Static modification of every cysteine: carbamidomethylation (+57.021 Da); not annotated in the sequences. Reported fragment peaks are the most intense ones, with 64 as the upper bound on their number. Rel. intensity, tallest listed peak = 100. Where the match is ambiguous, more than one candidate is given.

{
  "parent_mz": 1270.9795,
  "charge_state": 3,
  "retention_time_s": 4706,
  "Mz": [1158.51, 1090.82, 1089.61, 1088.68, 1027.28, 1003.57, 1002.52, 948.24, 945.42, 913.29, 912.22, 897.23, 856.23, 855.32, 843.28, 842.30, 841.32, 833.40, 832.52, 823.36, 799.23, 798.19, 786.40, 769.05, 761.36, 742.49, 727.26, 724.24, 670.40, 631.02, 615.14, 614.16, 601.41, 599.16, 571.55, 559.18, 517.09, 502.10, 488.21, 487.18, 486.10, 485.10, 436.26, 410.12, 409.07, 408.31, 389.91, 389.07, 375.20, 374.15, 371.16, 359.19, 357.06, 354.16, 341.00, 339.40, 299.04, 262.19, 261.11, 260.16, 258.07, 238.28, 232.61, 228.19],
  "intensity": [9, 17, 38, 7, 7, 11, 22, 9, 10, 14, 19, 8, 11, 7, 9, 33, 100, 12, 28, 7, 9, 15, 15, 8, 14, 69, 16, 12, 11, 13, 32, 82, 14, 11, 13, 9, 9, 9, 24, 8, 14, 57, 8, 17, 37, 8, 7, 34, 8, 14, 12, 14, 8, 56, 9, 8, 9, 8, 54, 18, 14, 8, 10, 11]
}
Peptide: [-17.0265]-QEIMEQVAPLGPAYQAGTMAGNPASILSGIACLEVLK (90%)
Elemental formula: C167H272N42O53S3 | Precursor error: +3.3 ppm | Bonds covered: 15 of 36 | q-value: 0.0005 | Source protein: Glutamate-1-semialdehyde 2,1-aminomutase 2 (gsaB, P71084) | Position in protein: 282-318 | Measured neutral mass: 3809.917 Da | Residues whose order the peaks leave open: Q1-I3, Q6-V7, P9-A16, G17-L27, L36-K37
Identified fragments:
260.16: y2
354.16: b3
359.19: y3
485.10: b4
486.10: b4 iso1
488.21: y4
601.41: y5
614.16: b5
615.14: b5 iso1
724.24: b6-H2O
761.36: y6
823.36: b7-H2O
832.52: y7
833.40: y7 iso1
841.32: b7
842.30: b7 iso1
855.32: b16 2+
912.22: b8
913.29: b8 iso1
945.42: y8
1002.52: y9
1003.57: y9 iso1
1089.61: y10

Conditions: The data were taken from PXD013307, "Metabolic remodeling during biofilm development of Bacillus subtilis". Sample from Bacillus subtilis subsp. subtilis NCIB 3610 = ATCC 6051 = DSM 10. Recorded for this sample: strain: NCIB 3610; material: pellicle biofilm cells; time: 28 h. Cleaved with trypsin. Note that fragmentation was by HCD. Expect fragment mass errors of up to 0.5 m/z.